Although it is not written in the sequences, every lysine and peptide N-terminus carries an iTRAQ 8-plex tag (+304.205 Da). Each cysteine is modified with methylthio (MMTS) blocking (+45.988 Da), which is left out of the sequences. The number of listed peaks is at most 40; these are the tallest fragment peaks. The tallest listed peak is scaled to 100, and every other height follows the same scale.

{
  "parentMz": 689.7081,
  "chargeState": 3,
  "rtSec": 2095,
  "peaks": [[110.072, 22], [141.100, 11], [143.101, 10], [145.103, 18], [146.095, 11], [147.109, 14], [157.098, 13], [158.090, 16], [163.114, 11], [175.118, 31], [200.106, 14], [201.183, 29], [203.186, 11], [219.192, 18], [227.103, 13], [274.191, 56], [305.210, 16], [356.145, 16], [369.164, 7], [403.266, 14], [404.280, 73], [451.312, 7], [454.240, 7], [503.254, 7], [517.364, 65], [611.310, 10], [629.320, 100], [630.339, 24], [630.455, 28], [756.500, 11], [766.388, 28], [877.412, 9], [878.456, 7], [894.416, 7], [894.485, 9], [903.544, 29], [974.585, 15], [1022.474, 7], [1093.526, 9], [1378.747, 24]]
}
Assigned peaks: {"y1+": 175.118, "y2+": 274.191, "y5+": 629.320, "y6+": 766.388, "y9+": 1093.526, "b1+": 404.280, "b2+": 517.364, "b3+": 630.455, "b6+": 903.544, "b7+": 974.585, "y1-NH3+": 158.090, "y5-H2O+": 611.310, "y7-NH3+": 877.412, "b5-H2O+": 756.500, "internal PE": 227.103, "internal PEE": 356.145, "immonium H": 110.072, "tag ion": 305.210}
Sequence: VILGSEAAQQHPEEVR
Assignment confidence: high, 99%
Modified residues: only the fixed ones
Precursor error: -1.9 ppm
Explained intensity: 66%
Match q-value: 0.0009
From protein: Dipeptidyl peptidase 3 (DPP3, Q9NY33)
Location: 126-141
Order not shown by the fragments: G4-E6, A8-Q10, P12-E14

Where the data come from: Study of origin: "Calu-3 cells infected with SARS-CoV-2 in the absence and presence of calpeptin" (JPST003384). Sampled organism(s): Homo sapiens. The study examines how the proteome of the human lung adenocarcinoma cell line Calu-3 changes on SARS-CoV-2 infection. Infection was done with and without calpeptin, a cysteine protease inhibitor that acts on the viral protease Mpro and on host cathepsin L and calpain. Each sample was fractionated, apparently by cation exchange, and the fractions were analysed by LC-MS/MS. The sample: strain: Calu-3; material: cells. Enzyme: trypsin. The peptides were measured on TripleTOF 5600.